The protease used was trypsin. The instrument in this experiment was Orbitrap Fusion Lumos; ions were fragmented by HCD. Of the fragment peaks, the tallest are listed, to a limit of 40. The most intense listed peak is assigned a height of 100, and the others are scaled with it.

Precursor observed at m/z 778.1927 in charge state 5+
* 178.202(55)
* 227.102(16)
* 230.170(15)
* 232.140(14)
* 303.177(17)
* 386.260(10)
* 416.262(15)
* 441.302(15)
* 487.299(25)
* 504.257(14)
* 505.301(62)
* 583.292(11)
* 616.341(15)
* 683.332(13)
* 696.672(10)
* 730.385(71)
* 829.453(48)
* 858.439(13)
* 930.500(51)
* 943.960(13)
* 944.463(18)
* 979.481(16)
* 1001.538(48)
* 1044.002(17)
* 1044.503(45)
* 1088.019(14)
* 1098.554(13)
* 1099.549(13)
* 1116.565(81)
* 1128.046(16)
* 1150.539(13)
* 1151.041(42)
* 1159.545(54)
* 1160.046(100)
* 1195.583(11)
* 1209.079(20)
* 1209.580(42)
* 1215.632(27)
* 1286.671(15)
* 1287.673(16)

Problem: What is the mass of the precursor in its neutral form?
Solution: Result 3885.927 Da; calc: (m/z − 1.00728) × 5.

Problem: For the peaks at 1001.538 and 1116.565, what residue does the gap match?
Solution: The gap comes to 115.027. The residue that fits is aspartate (D), residue mass 115.027.

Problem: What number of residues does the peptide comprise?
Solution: Residues: 36.

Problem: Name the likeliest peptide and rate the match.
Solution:
1. M[Oxidation]K[TMT6plex]PEFESAAEVLHGDAESSGVLAAVDATVNEALAGR - 0.99

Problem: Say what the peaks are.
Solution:
ion	m/z
b20++ isotope	1160.05
y11	1116.57
y7	730.39
b2	505.30
b20++	1159.55
y9	930.50
y8	829.45
y10	1001.54
b20-NH3++	1151.04
b21++ isotope	1209.58
y12	1215.63
y5	487.30
b21++	1209.08
b15++ isotope	944.46
b17++	1044.00
y3	303.18
b16++	979.48
int(PE)	227.10
y13 isotope	1287.67
y13	1286.67
intact tag	230.17
y6	616.34
b2-CH4SO	441.30
y4	416.26
y2	232.14
b6++	504.26
y11-H2O isotope	1099.55
b20-H2O++	1150.54
b15++	943.96
b10++	683.33
y11-H2O	1098.55
b8++	583.29
b33+++	1195.58

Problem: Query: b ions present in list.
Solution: b2, b6, b8, b10, b15, b16, b17, b20, b21 and b33.